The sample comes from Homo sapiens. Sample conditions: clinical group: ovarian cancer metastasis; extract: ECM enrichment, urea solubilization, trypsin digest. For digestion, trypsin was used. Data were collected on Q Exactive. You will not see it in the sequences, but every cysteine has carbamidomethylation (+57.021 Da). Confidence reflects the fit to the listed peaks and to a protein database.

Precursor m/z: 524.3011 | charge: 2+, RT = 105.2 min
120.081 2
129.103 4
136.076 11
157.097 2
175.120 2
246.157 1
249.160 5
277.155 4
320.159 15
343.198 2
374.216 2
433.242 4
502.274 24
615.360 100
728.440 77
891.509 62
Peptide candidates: {"[+43.0058]-LYILQQAR": "85%"}
Chemical formula: C47H78N14O13
Matched intensity: 99%
Bonds covered: 7 of 7
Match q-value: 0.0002
Species: Homo sapiens
Observed mass: 1046.588 Da
Labelled peaks:
mz,ion
175.12,y1
246.16,y2
374.22,y3
502.27,y4
615.36,y5
728.44,y6
891.51,y7
157.10,b1
320.16,b2
433.24,b3
129.10,a1
249.16,int(YI-CO)
277.16,int(YI)
136.08,immonium Y